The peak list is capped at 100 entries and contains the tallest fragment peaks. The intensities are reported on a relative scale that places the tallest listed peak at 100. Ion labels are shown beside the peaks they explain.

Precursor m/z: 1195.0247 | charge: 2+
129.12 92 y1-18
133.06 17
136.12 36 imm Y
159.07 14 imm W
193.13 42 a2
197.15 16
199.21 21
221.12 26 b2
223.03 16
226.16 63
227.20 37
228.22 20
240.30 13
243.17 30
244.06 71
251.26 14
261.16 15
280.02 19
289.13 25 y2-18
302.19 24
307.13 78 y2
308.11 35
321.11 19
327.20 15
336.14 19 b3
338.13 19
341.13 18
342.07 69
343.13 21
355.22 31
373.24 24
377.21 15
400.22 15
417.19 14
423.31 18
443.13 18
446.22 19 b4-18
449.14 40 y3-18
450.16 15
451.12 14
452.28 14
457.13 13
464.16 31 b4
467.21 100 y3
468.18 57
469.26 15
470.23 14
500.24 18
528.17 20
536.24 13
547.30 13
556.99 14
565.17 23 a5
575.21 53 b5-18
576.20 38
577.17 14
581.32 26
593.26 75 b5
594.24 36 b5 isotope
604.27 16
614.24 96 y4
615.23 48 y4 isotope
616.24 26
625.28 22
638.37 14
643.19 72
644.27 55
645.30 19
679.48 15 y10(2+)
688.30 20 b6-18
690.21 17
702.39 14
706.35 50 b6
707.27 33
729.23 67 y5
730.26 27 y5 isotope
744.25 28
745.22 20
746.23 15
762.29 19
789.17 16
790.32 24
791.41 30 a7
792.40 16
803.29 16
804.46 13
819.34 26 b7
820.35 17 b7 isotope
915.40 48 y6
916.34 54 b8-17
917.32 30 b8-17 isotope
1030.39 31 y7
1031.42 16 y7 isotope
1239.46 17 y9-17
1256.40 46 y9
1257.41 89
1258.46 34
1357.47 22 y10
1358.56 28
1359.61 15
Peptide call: GYDKELLNVTPEDWDFC(+57.02)C(+57.02)K
ID confidence: 0.99
Mods: carbamidomethylation on C17 and carbamidomethylation on C18
Molecular formula: C105H153N25O35S2
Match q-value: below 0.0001
Taxon: Homo sapiens
Neutral mass: 2388.035 Da
Residues the ladder does not order: G1-Y2, N8-V9, P11-E12, C18-K19

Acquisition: The sample derives from Homo sapiens. Cells lysed in T-PER with sonication, FASP trypsin digestion, high-pH reversed-phase tip fractionation into six fractions; nanoLC C18 80-min gradient on Orbitrap Fusion Lumos, DDA with HCD and ion-trap MS2. Sample details: run type: fraction series; strain: HCCLM3; material: cultured cells; health: hepatocellular carcinoma; medium: DMEM with 10% fetal bovine serum; extract: whole-cell lysate tryptic peptides, high-pH reversed-phase fractionated; fraction: 4. The proteins were cleaved with trypsin. Frag. method: HCD. Fragment m/z values are accurate only to about 0.5.